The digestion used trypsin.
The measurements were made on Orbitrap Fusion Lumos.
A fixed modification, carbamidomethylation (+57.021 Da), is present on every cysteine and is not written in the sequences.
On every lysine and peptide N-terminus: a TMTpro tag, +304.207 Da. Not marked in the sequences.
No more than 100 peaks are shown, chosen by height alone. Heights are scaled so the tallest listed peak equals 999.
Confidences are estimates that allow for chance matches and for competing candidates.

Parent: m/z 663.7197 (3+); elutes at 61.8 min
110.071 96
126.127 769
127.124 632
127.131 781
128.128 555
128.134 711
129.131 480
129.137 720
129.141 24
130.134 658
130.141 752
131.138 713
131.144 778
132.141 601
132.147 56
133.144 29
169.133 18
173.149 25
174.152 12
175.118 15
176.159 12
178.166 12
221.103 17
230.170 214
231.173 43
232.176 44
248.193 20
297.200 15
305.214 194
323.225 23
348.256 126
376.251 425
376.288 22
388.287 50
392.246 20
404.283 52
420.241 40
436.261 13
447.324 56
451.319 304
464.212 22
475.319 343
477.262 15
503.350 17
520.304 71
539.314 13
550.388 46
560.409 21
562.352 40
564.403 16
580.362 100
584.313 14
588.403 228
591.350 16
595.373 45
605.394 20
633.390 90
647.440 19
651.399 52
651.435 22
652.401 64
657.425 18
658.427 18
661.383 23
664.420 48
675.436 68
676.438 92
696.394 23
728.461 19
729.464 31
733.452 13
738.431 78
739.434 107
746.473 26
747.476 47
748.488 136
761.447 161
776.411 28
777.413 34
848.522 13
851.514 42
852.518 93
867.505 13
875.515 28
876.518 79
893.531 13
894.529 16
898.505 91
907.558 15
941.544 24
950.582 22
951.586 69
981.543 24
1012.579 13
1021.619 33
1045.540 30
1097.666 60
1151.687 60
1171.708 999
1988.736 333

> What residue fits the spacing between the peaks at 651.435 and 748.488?
The difference is 97.053, which corresponds to proline (P), residue mass 97.053.

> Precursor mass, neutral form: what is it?
It comes to 1988.137 Da, via (m/z − 1.00728) × 3.

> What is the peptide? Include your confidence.
SQLQHM(ox)PVPSIK
Probability: 0.99
Other contenders: nothing close

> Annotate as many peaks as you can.
y1 at 451.319 | y2 at 564.403 | y3 at 651.435 | y4 at 748.488 | b1 at 392.246 | b2 at 520.304 | b3 at 633.390 | b4 at 761.447 | b5 at 898.505 | b6 at 1045.540 | b6-CH4SO at 981.543 | a3 at 605.394 | a4 at 733.452 | Imm-H at 110.071 | whole tag at 305.214 | reporter ion at 126.127 | reporter ion at 127.124 | reporter ion at 127.131 | reporter ion at 128.128 | reporter ion at 128.134 | reporter ion at 129.131 | reporter ion at 129.137 | reporter ion at 129.141 | reporter ion at 130.134 | reporter ion at 130.141 | reporter ion at 131.138 | reporter ion at 131.144 | reporter ion at 132.141 | reporter ion at 132.147 | reporter ion at 133.144
Probably co-isolated: AVLSAEK, charge 2, m/z 663.42; its peaks: b2 at 475.319 | y2 at 580.362 | b3 at 588.403 | y3 at 651.399 | b4 at 675.436 | y4 at 738.431 | b5 at 746.473 | y5 at 851.514 | b6 at 875.515 | y6 at 950.582